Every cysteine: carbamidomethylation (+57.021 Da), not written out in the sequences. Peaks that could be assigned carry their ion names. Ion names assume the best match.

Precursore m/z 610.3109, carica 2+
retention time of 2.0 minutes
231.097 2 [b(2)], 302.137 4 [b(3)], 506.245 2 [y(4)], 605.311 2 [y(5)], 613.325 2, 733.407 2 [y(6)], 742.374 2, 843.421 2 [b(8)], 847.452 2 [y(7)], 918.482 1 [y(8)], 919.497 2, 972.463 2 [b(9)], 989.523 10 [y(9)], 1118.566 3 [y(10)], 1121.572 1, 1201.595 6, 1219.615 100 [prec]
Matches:
* TEAANKVEETK (confident)
Mods: none; Molecular formula: C50H86N14O21; Precursor mass error: -1.6 ppm; Explained intensity: 92%; Backbone bonds with an ion: 9 of 10; From protein: Protein ZEO1 (ZEO1, Q08245); Species: Saccharomyces cerevisiae

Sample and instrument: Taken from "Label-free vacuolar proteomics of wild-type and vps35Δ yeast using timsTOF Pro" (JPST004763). Sample from Saccharomyces cerevisiae. Peptides were produced with trypsin as the protease. MS used: timsTOF Pro.